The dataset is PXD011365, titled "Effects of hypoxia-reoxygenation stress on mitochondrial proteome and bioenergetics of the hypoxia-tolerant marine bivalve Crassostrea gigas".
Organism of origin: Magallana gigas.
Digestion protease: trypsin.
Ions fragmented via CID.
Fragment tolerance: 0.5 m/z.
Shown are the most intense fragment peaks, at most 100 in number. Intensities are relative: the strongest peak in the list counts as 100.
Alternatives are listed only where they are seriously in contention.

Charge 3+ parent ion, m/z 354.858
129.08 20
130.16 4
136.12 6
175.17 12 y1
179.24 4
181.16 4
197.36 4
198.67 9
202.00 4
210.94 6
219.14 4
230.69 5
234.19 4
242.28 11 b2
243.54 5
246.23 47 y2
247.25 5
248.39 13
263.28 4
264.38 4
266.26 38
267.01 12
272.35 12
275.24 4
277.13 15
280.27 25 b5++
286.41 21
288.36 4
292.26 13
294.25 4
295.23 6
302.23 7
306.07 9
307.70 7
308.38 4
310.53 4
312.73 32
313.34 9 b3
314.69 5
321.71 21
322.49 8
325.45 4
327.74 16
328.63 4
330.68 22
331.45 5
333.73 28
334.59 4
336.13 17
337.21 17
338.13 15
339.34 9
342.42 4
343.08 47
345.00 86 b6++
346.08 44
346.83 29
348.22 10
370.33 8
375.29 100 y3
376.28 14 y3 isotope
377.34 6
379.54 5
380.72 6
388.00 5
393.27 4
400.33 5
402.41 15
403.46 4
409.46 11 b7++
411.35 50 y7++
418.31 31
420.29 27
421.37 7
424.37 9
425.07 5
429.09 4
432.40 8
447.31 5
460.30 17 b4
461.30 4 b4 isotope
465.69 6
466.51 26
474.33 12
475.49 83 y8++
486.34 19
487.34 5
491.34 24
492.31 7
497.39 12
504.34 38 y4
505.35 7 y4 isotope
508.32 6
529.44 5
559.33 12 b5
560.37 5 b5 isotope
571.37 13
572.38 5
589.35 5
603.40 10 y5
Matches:
#1 LKAM(ox)VEEAR (99%)
Molecular formula: C44H79N13O15S
Theoretical neutral mass: 1061.5539 Da
Intensity explained: 37%
Cleavages seen: 8 of 8
Precursor neutral mass: 1061.552 Da
Residues the ladder does not order: none